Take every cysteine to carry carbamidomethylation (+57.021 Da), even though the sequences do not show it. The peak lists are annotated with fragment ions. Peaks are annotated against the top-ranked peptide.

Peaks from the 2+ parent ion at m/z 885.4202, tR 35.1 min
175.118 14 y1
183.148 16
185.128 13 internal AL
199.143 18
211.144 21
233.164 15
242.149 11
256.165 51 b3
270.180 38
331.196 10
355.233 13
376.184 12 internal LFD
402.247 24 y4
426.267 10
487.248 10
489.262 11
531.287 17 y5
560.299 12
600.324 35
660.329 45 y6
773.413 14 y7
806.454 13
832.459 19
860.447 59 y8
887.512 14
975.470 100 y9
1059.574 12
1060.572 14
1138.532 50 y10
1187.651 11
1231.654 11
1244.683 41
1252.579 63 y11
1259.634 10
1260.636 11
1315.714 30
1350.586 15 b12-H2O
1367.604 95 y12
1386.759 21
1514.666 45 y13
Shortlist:
1) AALFDNYDSIEEGGIR: high, 99%
Molecular formula: C77H116N20O28; Mass error: -0.5 ppm; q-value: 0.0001; Protein match: Bet1-like SNARE 1-2 (LOC107805119, A0A1S4B6L9); Location: 12-27; Measured neutral mass: 1768.826 Da

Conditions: Organism(s): Nicotiana benthamiana. Recorded for this sample: material: leaf; treatment: biotin labelling; extract: streptavidin enrichment of biotinylated proteins. Protease for the digest: trypsin. Precursors were fragmented using HCD; instrument: Q Exactive.